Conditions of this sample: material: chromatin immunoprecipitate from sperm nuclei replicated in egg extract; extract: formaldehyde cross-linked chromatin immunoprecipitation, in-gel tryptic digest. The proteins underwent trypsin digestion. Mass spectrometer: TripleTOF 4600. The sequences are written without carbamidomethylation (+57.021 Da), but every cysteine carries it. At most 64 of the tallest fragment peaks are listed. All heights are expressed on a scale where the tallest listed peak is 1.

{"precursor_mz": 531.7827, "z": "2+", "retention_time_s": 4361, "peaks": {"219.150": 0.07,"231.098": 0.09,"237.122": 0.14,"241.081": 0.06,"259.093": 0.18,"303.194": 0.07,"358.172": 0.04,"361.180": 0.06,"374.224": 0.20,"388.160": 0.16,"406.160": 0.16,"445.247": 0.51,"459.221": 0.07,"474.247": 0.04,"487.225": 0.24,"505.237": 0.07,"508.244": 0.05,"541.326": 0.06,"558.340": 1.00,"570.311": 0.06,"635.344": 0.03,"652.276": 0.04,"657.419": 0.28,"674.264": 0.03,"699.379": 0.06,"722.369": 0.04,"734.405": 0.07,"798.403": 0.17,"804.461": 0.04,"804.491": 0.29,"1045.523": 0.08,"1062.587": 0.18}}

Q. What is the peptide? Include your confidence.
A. EEFVLAAQR (very strong, 98%)

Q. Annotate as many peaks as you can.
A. {"y4": 445.25, "y5": 558.34, "y7": 804.46, "b2": 259.09, "b3": 406.16, "b4": 505.24, "b2-18": 241.08, "b4-18": 487.23, "a2": 231.10}

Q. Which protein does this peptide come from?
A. MGC69168 protein (slc25a13.L, Q6PCF1), residues 251 to 259; the same sequence is also encoded elsewhere (other genes: 2).

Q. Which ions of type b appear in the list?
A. b2, b3 and b4.